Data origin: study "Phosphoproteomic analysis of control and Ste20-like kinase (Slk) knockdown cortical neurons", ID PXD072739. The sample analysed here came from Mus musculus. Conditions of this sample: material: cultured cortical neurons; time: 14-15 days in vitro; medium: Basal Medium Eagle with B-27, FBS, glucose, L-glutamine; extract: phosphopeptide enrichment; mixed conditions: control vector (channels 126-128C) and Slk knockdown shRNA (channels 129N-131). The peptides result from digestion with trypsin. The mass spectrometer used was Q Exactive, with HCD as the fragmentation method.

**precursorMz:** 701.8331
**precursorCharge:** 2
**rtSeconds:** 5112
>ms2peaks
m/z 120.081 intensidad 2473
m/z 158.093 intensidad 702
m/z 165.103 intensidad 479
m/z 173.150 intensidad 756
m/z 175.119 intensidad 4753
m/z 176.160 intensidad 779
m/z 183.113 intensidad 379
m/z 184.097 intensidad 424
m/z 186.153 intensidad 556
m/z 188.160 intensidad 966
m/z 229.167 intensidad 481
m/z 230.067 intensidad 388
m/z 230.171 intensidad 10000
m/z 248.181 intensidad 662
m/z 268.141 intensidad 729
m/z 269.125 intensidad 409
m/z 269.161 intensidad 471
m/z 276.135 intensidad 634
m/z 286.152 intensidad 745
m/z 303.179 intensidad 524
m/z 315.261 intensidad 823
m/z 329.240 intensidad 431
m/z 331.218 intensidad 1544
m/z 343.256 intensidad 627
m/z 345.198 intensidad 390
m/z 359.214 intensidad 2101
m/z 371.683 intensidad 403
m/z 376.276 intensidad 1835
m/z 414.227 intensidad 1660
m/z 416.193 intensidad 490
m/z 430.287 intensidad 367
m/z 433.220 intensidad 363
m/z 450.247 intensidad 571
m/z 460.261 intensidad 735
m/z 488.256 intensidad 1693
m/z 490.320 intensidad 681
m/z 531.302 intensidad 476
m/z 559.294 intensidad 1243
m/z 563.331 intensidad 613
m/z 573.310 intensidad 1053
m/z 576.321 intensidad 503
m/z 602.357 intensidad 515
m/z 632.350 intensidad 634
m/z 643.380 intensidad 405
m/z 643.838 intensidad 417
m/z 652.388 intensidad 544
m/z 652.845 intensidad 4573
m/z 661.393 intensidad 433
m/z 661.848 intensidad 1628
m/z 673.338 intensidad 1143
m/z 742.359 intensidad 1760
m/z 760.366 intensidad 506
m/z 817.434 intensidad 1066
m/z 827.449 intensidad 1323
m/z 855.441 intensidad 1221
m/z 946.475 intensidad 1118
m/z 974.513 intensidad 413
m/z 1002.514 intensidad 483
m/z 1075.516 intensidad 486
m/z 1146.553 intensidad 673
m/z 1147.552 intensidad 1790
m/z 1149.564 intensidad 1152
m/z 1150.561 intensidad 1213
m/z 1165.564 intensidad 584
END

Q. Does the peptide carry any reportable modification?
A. Yes. Modification(s): a TMT 6/10/11-plex tag on the N-terminus and phosphorylation on S5.

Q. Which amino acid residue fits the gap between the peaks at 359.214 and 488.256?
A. Gap 129.042: glutamate (E), residue mass 129.043.

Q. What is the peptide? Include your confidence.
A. (+229.16)-EEANS(+79.97)LFQR
Certainty: firm, 99%

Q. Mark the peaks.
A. y1 = 175.119, y2 = 303.179, y3 = 450.247, y4 = 563.331, b1 = 359.214, b2 = 488.256, b3 = 559.294, b4 = 673.338, y1-NH3 = 158.093, y2-NH3 = 286.152, y3-NH3 = 433.220, y5-H3PO4 = 632.350, y7-H3PO4 = 817.434, y8-H3PO4 = 946.475, b5-H3PO4 = 742.359, b6-H3PO4 = 855.441, b7-H3PO4 = 1002.514, a1 = 331.218, a2 = 460.261, a3 = 531.302, p-H3PO4 2+ = 652.845, FQ internal = 276.135, immonium F = 120.081, whole tag = 230.171

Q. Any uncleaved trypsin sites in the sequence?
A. No site was missed.

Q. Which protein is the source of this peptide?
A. Ribosomal protein S6 kinase delta-1 (Rps6kc1, Q8BLK9), residues 846 to 854.